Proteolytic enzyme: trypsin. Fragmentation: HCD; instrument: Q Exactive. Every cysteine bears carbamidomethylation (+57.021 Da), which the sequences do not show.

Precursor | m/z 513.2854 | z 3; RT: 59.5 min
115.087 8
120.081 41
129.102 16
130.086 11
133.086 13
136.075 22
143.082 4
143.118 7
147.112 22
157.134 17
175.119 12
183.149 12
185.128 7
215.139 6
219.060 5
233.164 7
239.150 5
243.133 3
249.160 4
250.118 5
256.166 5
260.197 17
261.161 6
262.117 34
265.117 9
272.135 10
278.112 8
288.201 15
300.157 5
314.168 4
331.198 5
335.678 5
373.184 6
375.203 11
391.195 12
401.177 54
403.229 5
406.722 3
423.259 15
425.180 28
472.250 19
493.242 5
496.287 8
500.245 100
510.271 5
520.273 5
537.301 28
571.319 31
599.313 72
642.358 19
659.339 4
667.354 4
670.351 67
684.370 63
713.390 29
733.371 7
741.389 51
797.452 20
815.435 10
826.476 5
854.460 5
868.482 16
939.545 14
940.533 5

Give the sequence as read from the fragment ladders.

The precursor, m/z 513.2854 with charge state 3+, has neutral mass 1536.834 Da.

y series | from C-terminus | start H2O + H+ (19.018):
y1 147.112: +128.094 = K
y2 260.197: +113.085 = L/I
y3 423.259: +163.062 = Y
y4 537.301: +114.042 = N
y5 684.370: +147.069 = F
y6 797.452: +113.082 = L/I
y7 868.482: +71.030 = A
Going from the last y ion to the whole peptide (MH+): 669.36 = an unread stretch

Beginning at a proton (1.007), read the b ions from the N-terminus:
b2 272.135: +271.128 = possibly D + R (order not shown)
b3 401.177: +129.042 = E
b4 500.245: +99.068 = V
b5 599.313: +99.068 = V
b6 670.351: +71.038 = A
b7 741.389: +71.038 = A

The steps fix {271.128}EVVAALFNYLK, where a mass stands for residues that they leave open. Mass does not tell L from I, so L stands for either.

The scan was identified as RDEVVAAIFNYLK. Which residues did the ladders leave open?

RD weighs 271.128, for the gap of 271.128.
Whole peptide: calculated 1536.830 Da, measured 1536.834.

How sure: 99%
Peak labels:
b4	500.245
b5	599.313
b6	670.351
y5	684.370
b3	401.177
b7	741.389
imm F	120.081
int(FN)	262.117
a5	571.319
a7	713.390
y4	537.301
int(FNY)	425.180
y1	147.112
imm Y	136.075
y6	797.452
a6	642.358
a4	472.250
int(AI-CO)	157.134
y2	260.197
y1-H2O	129.102
y7	868.482
y3	423.259
int(NYL)	391.195
int(IFN)	375.203
y1-NH3	130.086
b2	272.135
int(AA-CO)	115.087
int(NY)	278.112
int(IF-CO)	233.164
int(AI)	185.128
int(IF)	261.161
a3	373.184
b6^2	335.678
b5^2	300.157
y4-NH3	520.273
int(NY-CO)	250.118
int(AAI)	256.166
int(AA)	143.082